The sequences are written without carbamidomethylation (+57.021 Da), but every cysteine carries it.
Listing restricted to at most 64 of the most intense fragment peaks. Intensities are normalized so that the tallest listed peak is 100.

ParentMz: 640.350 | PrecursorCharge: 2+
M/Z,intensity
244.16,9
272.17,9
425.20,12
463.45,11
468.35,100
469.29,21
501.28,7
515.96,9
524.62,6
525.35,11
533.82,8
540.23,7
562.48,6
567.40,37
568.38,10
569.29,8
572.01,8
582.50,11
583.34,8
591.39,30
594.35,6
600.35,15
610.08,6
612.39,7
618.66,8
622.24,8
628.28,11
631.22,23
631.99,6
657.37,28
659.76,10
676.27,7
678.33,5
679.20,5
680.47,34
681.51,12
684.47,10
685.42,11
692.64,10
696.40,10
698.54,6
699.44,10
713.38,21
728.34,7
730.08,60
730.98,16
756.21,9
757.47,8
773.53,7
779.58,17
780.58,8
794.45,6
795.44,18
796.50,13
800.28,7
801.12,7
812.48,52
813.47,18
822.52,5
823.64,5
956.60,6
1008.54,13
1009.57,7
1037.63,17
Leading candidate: AENGEVLVPVPR - almost certain
PTMs: none
Elemental formula: C56H94N16O18
Calculated monoisotopic mass: 1278.6932 Da
Share of listed intensity explained: 47%
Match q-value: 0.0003
From protein: Ribosome-recycling factor, chloroplastic (CHLRE_12g545177v5, A0A2K3D720)
Protein's organism: Chlamydomonas reinhardtii
Measured neutral mass: 1278.685 Da
Ion assignments:
272.17 y2+ +PR
468.35 y4+ +PV
567.40 y5+ +V
680.47 y6+ +L
779.58 y7+ +V
501.28 b5+
600.35 b6+ +V
713.38 b7+ +L
812.48 b8+ +V
1008.54 b10+ +PV
696.40 b7-NH3+
794.45 b8-H2O+
795.44 b8-NH3+
685.42 a7+
469.29 y4+ M+1
568.38 y5+ M+1
681.51 y6+ M+1
780.58 y7+ M+1
813.47 b8+ M+1
1009.57 b10+ M+1

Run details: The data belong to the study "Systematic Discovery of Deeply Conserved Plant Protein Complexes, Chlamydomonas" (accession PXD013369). The sample was sourced from Chlamydomonas reinhardtii. Sample details: run type: fraction series; strain: UTEX 2337 (cell wall-less); material: whole cells; extract: nuclear extract (CelLytic PN kit); method: size exclusion fractionation (BioSep-SEC-s4000), Orbitrap Fusion; fraction: 34. Digestion of the proteins employed trypsin. Fragment tolerance: 0.5 m/z.